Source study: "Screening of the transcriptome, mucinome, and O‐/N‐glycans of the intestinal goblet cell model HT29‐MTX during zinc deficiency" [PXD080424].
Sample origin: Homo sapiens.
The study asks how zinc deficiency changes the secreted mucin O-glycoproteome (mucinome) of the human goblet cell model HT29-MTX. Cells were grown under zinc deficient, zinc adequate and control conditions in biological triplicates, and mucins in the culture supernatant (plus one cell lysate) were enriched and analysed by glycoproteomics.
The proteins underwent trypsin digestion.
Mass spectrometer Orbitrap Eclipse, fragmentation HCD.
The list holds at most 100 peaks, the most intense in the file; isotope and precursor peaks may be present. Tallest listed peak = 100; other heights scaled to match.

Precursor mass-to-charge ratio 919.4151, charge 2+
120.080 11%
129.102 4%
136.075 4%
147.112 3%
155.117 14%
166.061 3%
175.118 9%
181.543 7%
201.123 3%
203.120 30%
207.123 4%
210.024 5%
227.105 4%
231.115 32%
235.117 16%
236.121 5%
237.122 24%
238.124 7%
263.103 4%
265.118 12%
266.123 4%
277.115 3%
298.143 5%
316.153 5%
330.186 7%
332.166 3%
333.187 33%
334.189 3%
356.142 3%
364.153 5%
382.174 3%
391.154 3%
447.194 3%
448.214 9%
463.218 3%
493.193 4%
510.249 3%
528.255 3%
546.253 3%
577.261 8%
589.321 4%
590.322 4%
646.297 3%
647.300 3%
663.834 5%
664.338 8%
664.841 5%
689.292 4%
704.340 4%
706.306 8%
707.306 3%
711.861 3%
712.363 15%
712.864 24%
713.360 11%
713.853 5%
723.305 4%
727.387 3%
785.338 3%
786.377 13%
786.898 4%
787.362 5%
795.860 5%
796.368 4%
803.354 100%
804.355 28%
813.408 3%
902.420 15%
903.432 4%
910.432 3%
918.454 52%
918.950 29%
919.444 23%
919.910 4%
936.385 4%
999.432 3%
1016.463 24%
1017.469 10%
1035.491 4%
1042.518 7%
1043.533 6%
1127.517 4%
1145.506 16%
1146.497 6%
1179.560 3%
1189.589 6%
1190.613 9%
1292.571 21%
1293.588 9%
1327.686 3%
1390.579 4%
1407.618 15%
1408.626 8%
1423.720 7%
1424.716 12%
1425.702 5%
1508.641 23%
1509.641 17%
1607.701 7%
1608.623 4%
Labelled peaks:
175.118	y1 +R
333.187	y3 +GT
448.214	y4 +D
577.261	y5 +E
706.306	y6 +E
803.354	y7 +P
902.420	y8 +V
1016.463	y9 +N
1145.506	y10 +E
1292.571	y11 +F
1407.618	y12 +D
1508.641	y13 +T
1607.701	y14 +V
231.115	b2 +VM
330.186	b3 +V
546.253	b5 +TD
1035.491	b9
785.338	y7-H2O
999.432	y9-NH3
1127.517	y10-H2O
1390.579	y12-NH3
795.860	y14-NH3^2+
528.255	b5-H2O
203.120	a2
201.123	int(VT)
263.103	int(DF)
332.166	int(MVT)
356.142	int(PEE)
463.218	int(VTDF)
493.193	int(TDFE)
120.080	immonium F
334.189	y3 M+1
707.306	y6 M+1
796.368	y14-NH3^2+ M+1
804.355	y7 M+1
1017.469	y9 M+1
1408.626	y12 M+1
1509.641	y13 M+1
Rank 1: VMVTDFENVPEEDGTR
ID confidence: confident, 99%
Precursor error: -2.4 ppm | Bond coverage: 13 of 15 | Taxon: Homo sapiens | Order not fixed by the main ion series: V1-M2, G14-T15